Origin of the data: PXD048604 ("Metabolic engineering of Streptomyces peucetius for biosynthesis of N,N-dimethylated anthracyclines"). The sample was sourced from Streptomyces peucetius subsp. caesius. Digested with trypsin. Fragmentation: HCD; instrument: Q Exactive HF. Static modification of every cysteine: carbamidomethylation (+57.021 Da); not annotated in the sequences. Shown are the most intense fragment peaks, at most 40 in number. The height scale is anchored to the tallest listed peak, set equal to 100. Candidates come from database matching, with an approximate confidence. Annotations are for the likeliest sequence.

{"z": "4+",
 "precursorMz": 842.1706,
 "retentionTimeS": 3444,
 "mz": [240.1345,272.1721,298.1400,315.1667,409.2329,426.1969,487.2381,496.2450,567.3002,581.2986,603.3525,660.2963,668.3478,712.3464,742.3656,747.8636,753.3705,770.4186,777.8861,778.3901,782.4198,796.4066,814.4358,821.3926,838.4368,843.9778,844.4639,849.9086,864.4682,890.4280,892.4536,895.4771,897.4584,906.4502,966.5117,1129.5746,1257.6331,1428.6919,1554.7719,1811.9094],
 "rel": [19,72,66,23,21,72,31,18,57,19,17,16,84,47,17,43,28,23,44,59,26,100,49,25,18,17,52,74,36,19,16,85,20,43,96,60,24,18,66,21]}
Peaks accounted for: {"272.1721": "y2 +PR", "409.2329": "y3 +H", "567.3002": "y5 +GT", "668.3478": "y6 +T", "796.4066": "y7 +Q", "895.4771": "y8 +V", "966.5117": "y9 +A", "1129.5746": "y10 +Y", "1257.6331": "y11 +Q", "1554.7719": "y14 +PAE", "777.8861": "y14 2+", "753.3705": "b7", "890.4280": "b8 +H", "496.2450": "b9 2+ +T", "581.2986": "b11 2+ +LG", "712.3464": "b13 2+ +FD", "747.8636": "b14 2+ +A", "821.3926": "b15 2+ +F", "849.9086": "b16 2+ +G", "1811.9094": "b17 +L", "906.4502": "b17 2+", "1428.6919": "b27 2+", "778.3901": "y7-H2O", "487.2381": "b9-H2O 2+", "298.1400": "internal PAE", "426.1969": "internal PAEQ", "660.2963": "internal PAEQYA"}
Assignment: MTGHNVLHTLGFDAFGLPAEQYAVQTGTHPR
How sure: 99%
Alternative assignments: none in contention
Mods: none; Formula: C150H225N43O44S; Precursor error: +3.6 ppm; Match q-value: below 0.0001; Residues the ladder does not order: M1-L7, L10-G11, F12-D13, P18-E20, P30-R31